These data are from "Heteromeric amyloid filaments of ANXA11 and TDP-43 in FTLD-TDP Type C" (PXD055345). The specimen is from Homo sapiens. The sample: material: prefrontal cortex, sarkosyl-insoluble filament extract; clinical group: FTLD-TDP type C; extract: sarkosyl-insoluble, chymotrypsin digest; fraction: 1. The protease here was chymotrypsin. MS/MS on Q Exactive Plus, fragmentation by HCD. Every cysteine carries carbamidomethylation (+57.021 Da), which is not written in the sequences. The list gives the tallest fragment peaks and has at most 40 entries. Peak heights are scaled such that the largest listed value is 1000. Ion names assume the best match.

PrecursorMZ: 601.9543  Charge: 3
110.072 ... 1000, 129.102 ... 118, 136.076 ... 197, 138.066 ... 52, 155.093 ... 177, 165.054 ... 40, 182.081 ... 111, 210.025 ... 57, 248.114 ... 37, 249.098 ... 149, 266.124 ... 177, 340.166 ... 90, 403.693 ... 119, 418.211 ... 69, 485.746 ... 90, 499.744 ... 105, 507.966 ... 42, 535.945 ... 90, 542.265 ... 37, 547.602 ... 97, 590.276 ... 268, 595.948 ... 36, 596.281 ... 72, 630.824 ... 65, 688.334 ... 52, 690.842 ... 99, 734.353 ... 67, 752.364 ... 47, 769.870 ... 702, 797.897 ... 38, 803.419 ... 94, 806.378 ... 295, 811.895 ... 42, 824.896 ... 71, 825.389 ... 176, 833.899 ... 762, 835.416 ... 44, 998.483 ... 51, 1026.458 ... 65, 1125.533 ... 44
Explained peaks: y1 = 182.08; y7 = 806.38; y7²⁺ = 403.69; y9 = 1026.46; y10 = 1125.53; y13²⁺ = 734.35; y14²⁺ = 769.87; y15²⁺ = 833.90; b2 = 266.12; b6²⁺ = 340.17; b8 = 835.42; b8²⁺ = 418.21; b9 = 998.48; b9²⁺ = 499.74; b15²⁺ = 811.90; y15-H2O²⁺ = 824.90; y15-NH3²⁺ = 825.39; b2-H2O = 248.11; b2-NH3 = 249.10; precursor-H2O³⁺ = 595.95; precursor-NH3³⁺ = 596.28; imm. H = 110.07; imm. Y = 136.08
First choice: HQAARDVGYPNREGAY, 99%
Mods: none; Elemental formula: C77H114N26O25; Calculated monoisotopic mass: 1802.8448 Da; Precursor mass error: -2.1 ppm; Matched intensity: 75%; Protein match: IQ motif and SEC7 domain-containing protein 2 (IQSEC2, Q5JU85); Protein's organism: Homo sapiens; Neutral mass: 1802.841 Da